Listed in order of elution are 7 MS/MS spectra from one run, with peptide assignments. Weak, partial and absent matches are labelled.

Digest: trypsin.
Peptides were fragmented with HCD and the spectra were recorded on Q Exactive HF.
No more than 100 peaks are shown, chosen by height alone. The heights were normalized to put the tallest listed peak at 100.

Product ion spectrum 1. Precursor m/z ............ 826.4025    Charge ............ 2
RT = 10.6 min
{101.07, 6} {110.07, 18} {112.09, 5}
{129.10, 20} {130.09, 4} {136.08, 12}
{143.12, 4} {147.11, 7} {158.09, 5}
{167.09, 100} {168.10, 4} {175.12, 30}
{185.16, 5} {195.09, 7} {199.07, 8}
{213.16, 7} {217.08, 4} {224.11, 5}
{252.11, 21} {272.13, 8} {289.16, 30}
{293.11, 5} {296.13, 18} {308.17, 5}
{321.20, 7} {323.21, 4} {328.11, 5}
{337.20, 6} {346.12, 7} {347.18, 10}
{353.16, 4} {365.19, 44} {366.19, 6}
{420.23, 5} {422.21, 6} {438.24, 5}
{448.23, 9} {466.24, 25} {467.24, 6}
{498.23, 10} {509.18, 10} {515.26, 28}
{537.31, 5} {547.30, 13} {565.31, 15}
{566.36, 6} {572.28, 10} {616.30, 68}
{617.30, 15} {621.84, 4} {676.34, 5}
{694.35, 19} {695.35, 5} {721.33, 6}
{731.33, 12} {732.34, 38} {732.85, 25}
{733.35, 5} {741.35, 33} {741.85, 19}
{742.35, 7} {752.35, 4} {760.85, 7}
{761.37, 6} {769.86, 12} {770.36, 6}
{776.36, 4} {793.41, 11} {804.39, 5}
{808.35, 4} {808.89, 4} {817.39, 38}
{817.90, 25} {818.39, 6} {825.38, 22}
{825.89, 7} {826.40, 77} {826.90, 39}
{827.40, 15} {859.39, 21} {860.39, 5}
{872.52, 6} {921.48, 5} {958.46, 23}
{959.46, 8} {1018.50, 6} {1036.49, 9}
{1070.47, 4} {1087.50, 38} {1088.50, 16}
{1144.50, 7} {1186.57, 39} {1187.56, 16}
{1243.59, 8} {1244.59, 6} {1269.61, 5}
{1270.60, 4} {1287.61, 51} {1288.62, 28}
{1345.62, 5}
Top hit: IGH(cam)TVEVQDTPENR 65% / (cam)-IGHTVEVQDTPENR 10% / anything else 25%
These differ only in where the modification sits.
Measured neutral mass: 1650.790 Da
Fragment matches, assuming the first: [(101.07, "imm Q"), (110.07, "imm H"), (112.09, "imm R-NH3"), (143.12, "a2+"), (158.09, "y1-NH3+"), (175.12, "y1+"), (199.07, "DT-H2O internal"), (217.08, "DT internal"), (224.11, "GH(cam)-CO internal"), (252.11, "GH(cam) internal"), (272.13, "y2-NH3+"), (289.16, "y2+"), (296.13, "H(cam)T internal"), (337.20, "a3+"), (347.18, "b3-H2O+"), (353.16, "GH(cam)T internal"), (365.19, "b3+"), (366.19, "b3+ isotope"), (438.24, "a4+"), (448.23, "b4-H2O+"), (466.24, "b4+"), (467.24, "b4+ isotope"), (498.23, "y4-NH3+"), (515.26, "y4+"), (537.31, "a5+"), (547.30, "b5-H2O+"), (565.31, "b5+"), (616.30, "y5+"), (617.30, "y5+ isotope"), (676.34, "b6-H2O+"), (694.35, "b6+"), (695.35, "b6+ isotope"), (731.33, "y6+"), (732.34, "y12-H2O++"), (732.85, "y12-H2O++ isotope"), (733.35, "y12-H2O++ 2nd isotope"), (741.35, "y12++"), (741.85, "y12++ isotope"), (742.35, "y12++ 2nd isotope"), (760.85, "y13-H2O++"), (769.86, "y13++"), (770.36, "y13++ isotope"), (793.41, "b7+"), (817.39, "prec-H2O++"), (817.90, "prec-H2O++ isotope"), (826.40, "prec++"), (826.90, "prec++ isotope"), (827.40, "prec++ 2nd isotope"), (859.39, "y7+"), (860.39, "y7+ isotope"), (921.48, "b8+"), (958.46, "y8+"), (959.46, "y8+ isotope"), (1036.49, "b9+"), (1070.47, "y9-NH3+"), (1087.50, "y9+"), (1088.50, "y9+ isotope"), (1186.57, "y10+"), (1269.61, "y11-H2O+"), (1270.60, "y11-H2O+ isotope"), (1287.61, "y11+"), (1288.62, "y11+ isotope")]

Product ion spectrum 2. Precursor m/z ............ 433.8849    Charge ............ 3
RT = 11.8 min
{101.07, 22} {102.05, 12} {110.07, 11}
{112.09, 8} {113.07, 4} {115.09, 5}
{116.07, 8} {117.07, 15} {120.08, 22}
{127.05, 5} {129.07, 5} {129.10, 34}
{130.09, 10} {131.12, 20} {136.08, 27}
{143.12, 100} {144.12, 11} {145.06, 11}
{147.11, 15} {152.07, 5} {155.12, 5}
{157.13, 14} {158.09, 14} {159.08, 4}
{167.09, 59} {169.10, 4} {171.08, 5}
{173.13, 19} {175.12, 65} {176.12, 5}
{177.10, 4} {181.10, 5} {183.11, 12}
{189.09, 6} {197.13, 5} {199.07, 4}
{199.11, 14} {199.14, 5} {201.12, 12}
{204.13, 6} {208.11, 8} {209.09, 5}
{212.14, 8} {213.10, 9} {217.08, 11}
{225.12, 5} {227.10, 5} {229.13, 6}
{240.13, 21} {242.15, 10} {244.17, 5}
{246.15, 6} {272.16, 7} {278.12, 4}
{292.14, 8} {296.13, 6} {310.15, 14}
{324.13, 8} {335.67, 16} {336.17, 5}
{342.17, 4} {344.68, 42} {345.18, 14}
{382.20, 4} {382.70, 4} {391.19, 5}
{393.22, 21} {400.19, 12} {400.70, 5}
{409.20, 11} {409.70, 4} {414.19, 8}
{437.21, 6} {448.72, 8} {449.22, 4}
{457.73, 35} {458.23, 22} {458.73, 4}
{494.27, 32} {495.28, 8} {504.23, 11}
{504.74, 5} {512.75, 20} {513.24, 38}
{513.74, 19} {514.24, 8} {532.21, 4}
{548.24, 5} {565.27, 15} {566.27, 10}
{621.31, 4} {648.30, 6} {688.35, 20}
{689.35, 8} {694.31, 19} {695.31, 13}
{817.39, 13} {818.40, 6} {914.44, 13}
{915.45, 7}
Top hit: GSLQPEH(cam)TFAR 90%
Explained intensity: 48%; Measured neutral mass: 1298.633 Da; Residues whose order the peaks leave open: G1-S2, L3-Q4
Fragment matches: [(101.07, "imm Q"), (102.05, "imm E"), (110.07, "imm H"), (112.09, "imm R-NH3"), (117.07, "a2+"), (120.08, "imm F"), (127.05, "b2-H2O+"), (145.06, "b2+"), (158.09, "y1-NH3+"), (175.12, "y1+"), (176.12, "y1+ isotope"), (229.13, "y2-NH3+"), (240.13, "b3-H2O+"), (246.15, "y2+"), (335.67, "y5-H2O++"), (336.17, "y5-H2O++ isotope"), (344.68, "y5++"), (345.18, "y5++ isotope"), (393.22, "y3+"), (400.19, "y6-H2O++"), (400.70, "y6-H2O++ isotope"), (409.20, "y6++"), (409.70, "y6++ isotope"), (448.72, "y7-H2O++"), (449.22, "y7-H2O++ isotope"), (457.73, "y7++"), (458.23, "y7++ isotope"), (458.73, "y7++ 2nd isotope"), (494.27, "y4+"), (495.28, "y4+ isotope"), (512.75, "y8-H2O++"), (513.24, "y8-NH3++"), (513.74, "y8-NH3++ isotope"), (514.24, "y8-NH3++ 2nd isotope"), (688.35, "y5+"), (689.35, "y5+ isotope"), (817.39, "y6+"), (818.40, "y6+ isotope"), (914.44, "y7+"), (915.45, "y7+ isotope")]

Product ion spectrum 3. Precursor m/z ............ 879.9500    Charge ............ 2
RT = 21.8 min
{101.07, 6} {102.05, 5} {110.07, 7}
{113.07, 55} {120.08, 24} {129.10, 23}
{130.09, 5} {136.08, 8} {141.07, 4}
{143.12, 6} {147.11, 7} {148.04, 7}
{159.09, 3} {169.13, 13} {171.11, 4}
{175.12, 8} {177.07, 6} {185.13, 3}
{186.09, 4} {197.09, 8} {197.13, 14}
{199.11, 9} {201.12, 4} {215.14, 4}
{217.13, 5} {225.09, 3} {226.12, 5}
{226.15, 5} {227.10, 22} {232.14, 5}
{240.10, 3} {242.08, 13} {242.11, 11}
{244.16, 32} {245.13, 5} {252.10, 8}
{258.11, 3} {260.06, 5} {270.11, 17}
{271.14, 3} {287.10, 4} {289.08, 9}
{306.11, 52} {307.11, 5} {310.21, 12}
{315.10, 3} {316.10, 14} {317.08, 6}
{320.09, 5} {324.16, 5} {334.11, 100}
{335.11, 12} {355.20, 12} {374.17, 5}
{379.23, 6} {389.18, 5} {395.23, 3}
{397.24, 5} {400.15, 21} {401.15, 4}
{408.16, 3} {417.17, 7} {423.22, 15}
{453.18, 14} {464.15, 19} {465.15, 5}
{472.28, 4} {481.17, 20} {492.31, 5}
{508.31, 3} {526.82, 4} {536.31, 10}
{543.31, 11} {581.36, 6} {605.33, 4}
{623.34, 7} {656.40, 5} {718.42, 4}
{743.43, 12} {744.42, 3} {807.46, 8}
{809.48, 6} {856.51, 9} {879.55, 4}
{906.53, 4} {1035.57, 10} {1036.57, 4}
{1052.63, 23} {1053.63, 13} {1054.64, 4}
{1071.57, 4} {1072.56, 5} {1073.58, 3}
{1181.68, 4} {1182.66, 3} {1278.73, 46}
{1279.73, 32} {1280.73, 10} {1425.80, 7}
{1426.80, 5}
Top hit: M(ox)E(cam)FPEPVISIAVEPK 45% / (cam)-M(ox)EFPEPVISIAVEPK 25% / anything else 30%
These differ only in where the modification sits.
Measured neutral mass: 1757.885 Da
Fragment matches, assuming the first: [(102.05, "imm E"), (120.08, "imm F"), (129.10, "y1-H2O+"), (130.09, "y1-NH3+"), (143.12, "AV-CO internal"), (147.11, "y1+"), (169.13, "PV-CO internal"), (171.11, "AV internal"), (185.13, "IA internal"), (197.13, "PV internal"), (199.11, "PE-CO internal"), (201.12, "IS internal"), (217.13, "FP-CO internal"), (226.15, "y2-H2O+"), (227.10, "PE internal"), (244.16, "y2+"), (245.13, "FP internal"), (270.11, "b2-CH4SO+"), (306.11, "a2+"), (307.11, "a2+ isotope"), (310.21, "PVI internal"), (316.10, "b2-H2O+"), (324.16, "PEP internal"), (334.11, "b2+"), (335.11, "b2+ isotope"), (355.20, "y3-H2O+"), (374.17, "FPE internal"), (397.24, "PVIS internal"), (417.17, "b3-CH4SO+"), (423.22, "PEPV internal"), (453.18, "a3+"), (472.28, "y4+"), (481.17, "b3+"), (526.82, "y10++"), (536.31, "PEPVI internal"), (543.31, "y5+"), (581.36, "PVISIA internal"), (623.34, "PEPVIS internal"), (656.40, "y6+"), (743.43, "y7+"), (744.42, "y7+ isotope"), (856.51, "y8+"), (1052.63, "y10+"), (1053.63, "y10+ isotope"), (1054.64, "y10+ 2nd isotope"), (1181.68, "y11+"), (1278.73, "y12+"), (1279.73, "y12+ isotope"), (1280.73, "y12+ 2nd isotope"), (1425.80, "y13+"), (1426.80, "y13+ isotope")]

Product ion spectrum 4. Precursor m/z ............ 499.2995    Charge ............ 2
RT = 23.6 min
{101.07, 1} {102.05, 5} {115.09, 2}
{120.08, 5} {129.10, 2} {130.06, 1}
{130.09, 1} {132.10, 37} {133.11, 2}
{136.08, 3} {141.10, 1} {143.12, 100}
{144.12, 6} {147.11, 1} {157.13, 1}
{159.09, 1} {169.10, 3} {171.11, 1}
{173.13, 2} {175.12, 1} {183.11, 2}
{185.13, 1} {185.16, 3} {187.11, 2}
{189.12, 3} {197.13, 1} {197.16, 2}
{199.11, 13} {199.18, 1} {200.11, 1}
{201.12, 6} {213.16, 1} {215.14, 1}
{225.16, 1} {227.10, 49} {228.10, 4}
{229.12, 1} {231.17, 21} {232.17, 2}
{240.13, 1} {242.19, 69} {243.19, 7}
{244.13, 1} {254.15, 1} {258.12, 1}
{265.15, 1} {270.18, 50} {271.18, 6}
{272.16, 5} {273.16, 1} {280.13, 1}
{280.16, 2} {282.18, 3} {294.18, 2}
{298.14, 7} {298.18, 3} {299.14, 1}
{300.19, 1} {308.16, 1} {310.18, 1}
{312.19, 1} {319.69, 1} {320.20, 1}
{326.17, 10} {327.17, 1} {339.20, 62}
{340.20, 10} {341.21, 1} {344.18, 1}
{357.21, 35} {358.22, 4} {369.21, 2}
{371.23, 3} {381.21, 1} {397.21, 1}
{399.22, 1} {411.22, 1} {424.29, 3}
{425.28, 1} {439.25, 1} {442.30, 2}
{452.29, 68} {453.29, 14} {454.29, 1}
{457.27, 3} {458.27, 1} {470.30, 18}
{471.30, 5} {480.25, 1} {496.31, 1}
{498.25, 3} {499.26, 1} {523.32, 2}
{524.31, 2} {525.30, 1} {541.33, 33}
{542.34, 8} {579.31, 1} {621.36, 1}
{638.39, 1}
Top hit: (cam)-IVSLAPEVL 70% / anything else 30%
Measured neutral mass: 996.584 Da
Fragment matches: [(102.05, "imm E"), (132.10, "y1+"), (133.11, "y1+ isotope"), (141.10, "AP-CO internal"), (143.12, "a1+"), (144.12, "a1+ isotope"), (157.13, "LA-CO internal"), (169.10, "AP internal"), (171.11, "b1+"), (173.13, "SL-CO internal"), (183.11, "SL-H2O internal"), (185.13, "LA internal"), (187.11, "VS internal"), (199.11, "PE-CO internal"), (200.11, "PE-CO internal isotope"), (201.12, "SL internal"), (213.16, "y2-H2O+"), (227.10, "PE internal"), (228.10, "PE internal isotope"), (229.12, "EV internal"), (231.17, "y2+"), (232.17, "y2+ isotope"), (242.19, "a2+"), (243.19, "a2+ isotope"), (254.15, "SLA-H2O internal"), (270.18, "b2+"), (271.18, "b2+ isotope"), (272.16, "SLA internal"), (273.16, "SLA internal isotope"), (280.13, "APE-H2O internal"), (282.18, "LAP internal"), (298.14, "APE internal"), (299.14, "APE internal isotope"), (300.19, "VSL internal"), (308.16, "PEV-H2O internal"), (326.17, "PEV internal"), (327.17, "PEV internal isotope"), (339.20, "b3-H2O+"), (340.20, "b3-H2O+ isotope"), (341.21, "b3-H2O+ 2nd isotope"), (357.21, "b3+"), (358.22, "b3+ isotope"), (369.21, "SLAP internal"), (371.23, "VSLA internal"), (397.21, "APEV internal"), (411.22, "LAPE internal"), (439.25, "y4-H2O+"), (442.30, "a4+"), (452.29, "b4-H2O+"), (453.29, "b4-H2O+ isotope"), (454.29, "b4-H2O+ 2nd isotope"), (457.27, "y4+"), (458.27, "y4+ isotope"), (470.30, "b4+"), (471.30, "b4+ isotope"), (523.32, "b5-H2O+"), (541.33, "b5+"), (542.34, "b5+ isotope"), (638.39, "b6+")]

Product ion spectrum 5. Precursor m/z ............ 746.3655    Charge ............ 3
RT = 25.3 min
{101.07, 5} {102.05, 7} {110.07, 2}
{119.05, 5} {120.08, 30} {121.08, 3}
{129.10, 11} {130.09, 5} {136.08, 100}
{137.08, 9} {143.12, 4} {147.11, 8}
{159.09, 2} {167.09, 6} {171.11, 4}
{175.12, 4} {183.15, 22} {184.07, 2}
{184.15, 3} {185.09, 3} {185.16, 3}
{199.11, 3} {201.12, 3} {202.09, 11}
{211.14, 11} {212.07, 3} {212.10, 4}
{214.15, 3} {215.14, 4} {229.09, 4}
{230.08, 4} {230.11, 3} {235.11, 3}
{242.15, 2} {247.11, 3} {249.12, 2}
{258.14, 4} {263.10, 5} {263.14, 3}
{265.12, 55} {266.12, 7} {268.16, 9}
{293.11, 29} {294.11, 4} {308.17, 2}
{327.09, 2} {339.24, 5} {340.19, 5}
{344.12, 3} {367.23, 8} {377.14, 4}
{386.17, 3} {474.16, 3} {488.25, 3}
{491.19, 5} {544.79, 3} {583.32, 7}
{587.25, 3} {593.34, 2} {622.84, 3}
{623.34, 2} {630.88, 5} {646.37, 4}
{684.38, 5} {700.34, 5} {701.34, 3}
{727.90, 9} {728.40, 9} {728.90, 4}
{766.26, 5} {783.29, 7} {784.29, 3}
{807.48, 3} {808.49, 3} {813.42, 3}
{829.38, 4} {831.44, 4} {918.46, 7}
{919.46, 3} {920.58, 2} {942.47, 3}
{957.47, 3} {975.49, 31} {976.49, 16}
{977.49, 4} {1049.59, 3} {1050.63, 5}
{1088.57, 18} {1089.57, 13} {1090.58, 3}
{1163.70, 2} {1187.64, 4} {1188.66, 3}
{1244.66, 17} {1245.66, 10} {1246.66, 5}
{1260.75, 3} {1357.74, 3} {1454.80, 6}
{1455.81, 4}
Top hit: YEFDNNPLGVIGSFTH(cam)LEK 75% / anything else 25%
Measured neutral mass: 2236.075 Da
Fragment matches: [(102.05, "imm E"), (110.07, "imm H"), (120.08, "imm F"), (121.08, "imm F isotope"), (129.10, "y1-H2O+"), (130.09, "y1-NH3+"), (136.08, "imm Y"), (137.08, "imm Y isotope"), (143.12, "LG-CO internal"), (147.11, "y1+"), (171.11, "LG internal"), (183.15, "PL-CO internal"), (184.15, "PL-CO internal isotope"), (211.14, "PL internal"), (212.10, "NP internal"), (229.09, "NN internal"), (230.08, "DN internal"), (235.11, "SF internal"), (249.12, "FT internal"), (258.14, "y2-H2O+"), (263.10, "FD internal"), (265.12, "a2+"), (266.12, "a2+ isotope"), (268.16, "PLG internal"), (293.11, "b2+"), (294.11, "b2+ isotope"), (308.17, "H(cam)L internal"), (344.12, "DNN internal"), (367.23, "PLGV internal"), (377.14, "FDN internal"), (488.25, "y8++"), (491.19, "FDNN internal"), (544.79, "y9++"), (583.32, "y4+"), (622.84, "y11++"), (623.34, "y11++ isotope"), (727.90, "y13++"), (728.40, "y13++ isotope"), (728.90, "y13++ 2nd isotope"), (766.26, "b6-NH3+"), (783.29, "b6+"), (784.29, "b6+ isotope"), (813.42, "y6-H2O+"), (831.44, "y6+"), (918.46, "y7+"), (957.47, "y8-H2O+"), (975.49, "y8+"), (976.49, "y8+ isotope"), (977.49, "y8+ 2nd isotope"), (1088.57, "y9+"), (1089.57, "y9+ isotope"), (1090.58, "y9+ 2nd isotope"), (1187.64, "y10+"), (1244.66, "y11+"), (1245.66, "y11+ isotope"), (1246.66, "y11+ 2nd isotope"), (1357.74, "y12+"), (1454.80, "y13+"), (1455.81, "y13+ isotope")]

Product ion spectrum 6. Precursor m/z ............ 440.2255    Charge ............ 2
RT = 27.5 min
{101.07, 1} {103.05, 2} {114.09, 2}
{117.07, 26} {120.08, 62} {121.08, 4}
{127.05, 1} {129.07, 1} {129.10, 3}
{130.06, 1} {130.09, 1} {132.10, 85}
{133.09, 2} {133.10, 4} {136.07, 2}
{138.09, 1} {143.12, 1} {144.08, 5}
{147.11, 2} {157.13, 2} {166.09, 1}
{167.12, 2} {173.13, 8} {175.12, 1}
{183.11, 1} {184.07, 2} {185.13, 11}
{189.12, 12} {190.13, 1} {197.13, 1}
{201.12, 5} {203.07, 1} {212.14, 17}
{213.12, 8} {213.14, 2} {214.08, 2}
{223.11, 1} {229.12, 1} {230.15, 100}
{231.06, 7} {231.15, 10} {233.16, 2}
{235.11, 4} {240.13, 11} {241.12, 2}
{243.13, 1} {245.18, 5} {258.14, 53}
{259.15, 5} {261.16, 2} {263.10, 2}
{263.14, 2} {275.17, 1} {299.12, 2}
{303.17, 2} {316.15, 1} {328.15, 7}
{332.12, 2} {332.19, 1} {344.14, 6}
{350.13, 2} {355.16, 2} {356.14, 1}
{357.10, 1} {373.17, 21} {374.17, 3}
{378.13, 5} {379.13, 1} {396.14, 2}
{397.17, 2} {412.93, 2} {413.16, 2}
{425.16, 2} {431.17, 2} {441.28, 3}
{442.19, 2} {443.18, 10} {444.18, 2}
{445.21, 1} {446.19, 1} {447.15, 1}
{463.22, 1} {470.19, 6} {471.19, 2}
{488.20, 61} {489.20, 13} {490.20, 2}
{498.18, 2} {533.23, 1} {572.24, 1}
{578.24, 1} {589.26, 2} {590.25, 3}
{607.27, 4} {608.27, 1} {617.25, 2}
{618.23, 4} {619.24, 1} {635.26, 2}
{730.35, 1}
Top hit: (cam)-SLDDFLL 40% / anything else 60%
Measured neutral mass: 878.436 Da
Fragment matches: [(114.09, "y1-H2O+"), (117.07, "a1+"), (120.08, "imm F"), (121.08, "imm F isotope"), (132.10, "y1+"), (133.10, "y1+ isotope"), (201.12, "LD-CO internal"), (203.07, "DD-CO internal"), (229.12, "LD internal"), (230.15, "a2+"), (231.06, "DD internal"), (231.15, "a2+ isotope"), (233.16, "FL-CO internal"), (235.11, "DF-CO internal"), (240.13, "b2-H2O+"), (245.18, "y2+"), (258.14, "b2+"), (259.15, "b2+ isotope"), (261.16, "FL internal"), (263.10, "DF internal"), (344.14, "LDD internal"), (355.16, "b3-H2O+"), (373.17, "b3+"), (374.17, "b3+ isotope"), (378.13, "DDF internal"), (379.13, "DDF internal isotope"), (470.19, "b4-H2O+"), (471.19, "b4-H2O+ isotope"), (488.20, "b4+"), (489.20, "b4+ isotope"), (490.20, "b4+ 2nd isotope"), (607.27, "a5+"), (608.27, "a5+ isotope"), (617.25, "b5-H2O+"), (635.26, "b5+")]

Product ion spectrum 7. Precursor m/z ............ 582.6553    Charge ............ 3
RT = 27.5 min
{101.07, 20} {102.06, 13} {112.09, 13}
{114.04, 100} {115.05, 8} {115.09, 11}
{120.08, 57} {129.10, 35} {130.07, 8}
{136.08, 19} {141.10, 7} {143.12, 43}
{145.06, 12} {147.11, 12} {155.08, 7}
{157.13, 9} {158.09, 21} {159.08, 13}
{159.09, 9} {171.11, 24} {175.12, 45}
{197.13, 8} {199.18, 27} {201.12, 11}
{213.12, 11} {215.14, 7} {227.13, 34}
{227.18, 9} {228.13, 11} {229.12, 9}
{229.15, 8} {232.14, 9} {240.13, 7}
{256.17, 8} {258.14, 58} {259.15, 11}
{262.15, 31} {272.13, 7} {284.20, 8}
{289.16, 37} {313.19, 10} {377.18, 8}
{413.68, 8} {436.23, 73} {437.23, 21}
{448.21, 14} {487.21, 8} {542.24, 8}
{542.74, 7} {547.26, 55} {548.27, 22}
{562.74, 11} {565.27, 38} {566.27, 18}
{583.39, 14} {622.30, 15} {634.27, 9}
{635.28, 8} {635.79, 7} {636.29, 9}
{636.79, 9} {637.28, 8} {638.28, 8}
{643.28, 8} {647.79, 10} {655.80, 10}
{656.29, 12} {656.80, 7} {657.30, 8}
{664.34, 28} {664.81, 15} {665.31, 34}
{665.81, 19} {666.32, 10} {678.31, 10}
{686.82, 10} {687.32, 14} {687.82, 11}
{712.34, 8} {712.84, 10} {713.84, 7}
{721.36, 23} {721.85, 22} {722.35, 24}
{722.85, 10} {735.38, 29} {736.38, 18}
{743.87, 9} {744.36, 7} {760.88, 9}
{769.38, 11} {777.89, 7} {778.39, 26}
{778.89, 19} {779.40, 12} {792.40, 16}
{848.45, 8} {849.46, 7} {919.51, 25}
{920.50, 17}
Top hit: not identified
Measured neutral mass: 1744.944 Da